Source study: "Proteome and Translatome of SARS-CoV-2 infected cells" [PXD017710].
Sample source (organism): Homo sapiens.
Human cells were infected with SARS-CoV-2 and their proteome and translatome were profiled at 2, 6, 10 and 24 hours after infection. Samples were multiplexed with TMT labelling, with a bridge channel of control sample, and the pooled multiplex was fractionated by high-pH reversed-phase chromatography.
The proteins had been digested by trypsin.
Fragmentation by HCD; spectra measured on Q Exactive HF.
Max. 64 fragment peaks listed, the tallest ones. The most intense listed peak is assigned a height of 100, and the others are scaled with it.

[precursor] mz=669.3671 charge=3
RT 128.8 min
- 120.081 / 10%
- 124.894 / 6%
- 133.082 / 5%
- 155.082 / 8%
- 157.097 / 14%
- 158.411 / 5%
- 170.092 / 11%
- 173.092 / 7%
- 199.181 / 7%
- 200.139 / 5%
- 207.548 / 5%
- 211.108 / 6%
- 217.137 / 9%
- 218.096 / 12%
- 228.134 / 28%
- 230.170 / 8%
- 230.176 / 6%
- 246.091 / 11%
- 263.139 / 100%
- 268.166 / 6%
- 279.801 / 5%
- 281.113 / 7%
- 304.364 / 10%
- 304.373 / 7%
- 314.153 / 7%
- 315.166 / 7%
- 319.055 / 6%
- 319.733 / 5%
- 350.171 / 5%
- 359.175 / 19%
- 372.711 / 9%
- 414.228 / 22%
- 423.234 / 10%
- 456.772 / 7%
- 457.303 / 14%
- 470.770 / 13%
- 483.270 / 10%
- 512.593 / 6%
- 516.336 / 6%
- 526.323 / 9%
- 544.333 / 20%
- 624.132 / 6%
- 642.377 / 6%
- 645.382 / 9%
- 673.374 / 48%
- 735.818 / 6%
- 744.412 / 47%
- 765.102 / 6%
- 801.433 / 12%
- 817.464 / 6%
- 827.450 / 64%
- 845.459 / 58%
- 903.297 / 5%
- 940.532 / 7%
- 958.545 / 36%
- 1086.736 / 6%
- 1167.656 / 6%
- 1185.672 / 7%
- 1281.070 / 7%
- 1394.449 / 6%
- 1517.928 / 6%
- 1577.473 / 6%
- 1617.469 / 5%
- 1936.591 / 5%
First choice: [+229.1629]-VGASEATLLNMLNISPF (confidence 0.99)
Formula: C87[13C]4H149N20[15N]O27S
Monoisotopic mass: 2005.0757 Da
Error: +1.9 ppm
Matched intensity: 66%
Bond coverage: 9 of 16
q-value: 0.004
Measured neutral mass: 2005.079 Da
Peptide ends: one end was not made by the enzyme
Fragment assignments:
- 120.081 / 10% (immonium F)
- 124.894 / 6% (?)
- 133.082 / 5% (?)
- 155.082 / 8% (int. AT-H2O)
- 157.097 / 14% (?)
- 158.411 / 5% (?)
- 170.092 / 11% (?)
- 173.092 / 7% (int. AT)
- 199.181 / 7% (?)
- 200.139 / 5% (int. LN-CO)
- 207.548 / 5% (?)
- 211.108 / 6% (?)
- 217.137 / 9% (?)
- 218.096 / 12% (int. NM-CO)
- 228.134 / 28% (int. LN)
- 230.170 / 8% (intact tag)
- 230.176 / 6% (?)
- 246.091 / 11% (int. NM)
- 263.139 / 100% (y2)
- 268.166 / 6% (?)
- 279.801 / 5% (?)
- 281.113 / 7% (?)
- 304.364 / 10% (?)
- 304.373 / 7% (?)
- 314.153 / 7% (?)
- 315.166 / 7% (int. NIS)
- 319.055 / 6% (?)
- 319.733 / 5% (?)
- 350.171 / 5% (y3)
- 359.175 / 19% (int. LNM)
- 372.711 / 9% (?)
- 414.228 / 22% (?)
- 423.234 / 10% (?)
- 456.772 / 7% (?)
- 457.303 / 14% (b3)
- 470.770 / 13% (?)
- 483.270 / 10% (?)
- 512.593 / 6% (?)
- 516.336 / 6% (a4)
- 526.323 / 9% (b4-H2O)
- 544.333 / 20% (b4)
- 624.132 / 6% (?)
- 642.377 / 6% (?)
- 645.382 / 9% (a5)
- 673.374 / 48% (b5)
- 735.818 / 6% (?)
- 744.412 / 47% (b6)
- 765.102 / 6% (?)
- 801.433 / 12% (?)
- 817.464 / 6% (a7)
- 827.450 / 64% (b7-H2O)
- 845.459 / 58% (b7)
- 903.297 / 5% (?)
- 940.532 / 7% (b8-H2O)
- 958.545 / 36% (b8)
- 1086.736 / 6% (?)
- 1167.656 / 6% (b10-H2O)
- 1185.672 / 7% (b10)
- 1281.070 / 7% (?)
- 1394.449 / 6% (?)
- 1517.928 / 6% (?)
- 1577.473 / 6% (?)
- 1617.469 / 5% (?)
- 1936.591 / 5% (?)